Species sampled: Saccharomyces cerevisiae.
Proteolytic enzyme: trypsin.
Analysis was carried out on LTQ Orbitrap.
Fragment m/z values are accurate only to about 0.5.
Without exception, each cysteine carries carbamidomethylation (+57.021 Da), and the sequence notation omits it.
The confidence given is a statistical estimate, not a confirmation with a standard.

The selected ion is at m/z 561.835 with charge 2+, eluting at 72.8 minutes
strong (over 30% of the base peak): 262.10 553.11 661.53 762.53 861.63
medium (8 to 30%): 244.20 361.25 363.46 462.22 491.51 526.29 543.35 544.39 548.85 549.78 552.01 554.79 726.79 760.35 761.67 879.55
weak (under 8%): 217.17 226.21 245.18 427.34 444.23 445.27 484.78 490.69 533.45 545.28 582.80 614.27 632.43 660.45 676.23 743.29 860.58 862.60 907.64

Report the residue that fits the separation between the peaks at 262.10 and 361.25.
Subtraction gives 99.15, which matches the residue mass of valine (V) (99.07).

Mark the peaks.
{"363.46": "y3 +LPK(+6)", "491.51": "y4 +Q", "661.53": "y6 +VA", "762.53": "y7 +T", "861.63": "y8 +V", "262.10": "b2 +FN", "361.25": "b3 +V", "462.22": "b4 +T", "632.43": "b6 +VA", "760.35": "b7 +Q", "244.20": "b2-H2O", "444.23": "b4-H2O", "543.35": "b5-H2O", "614.27": "b6-H2O", "743.29": "b7-NH3", "533.45": "a5", "553.11": "p-H2O^2", "862.60": "y8+i"}

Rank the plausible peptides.
FNVTVAQLPK(+6)
Probability correct: 99%

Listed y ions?
y3, y4, y6, y7 and y8.

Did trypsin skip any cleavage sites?
None were missed.

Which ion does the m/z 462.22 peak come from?
Ion: b4. m/z: 462.22. Corresponds to the first 4 residues (FNVT), charge 1+.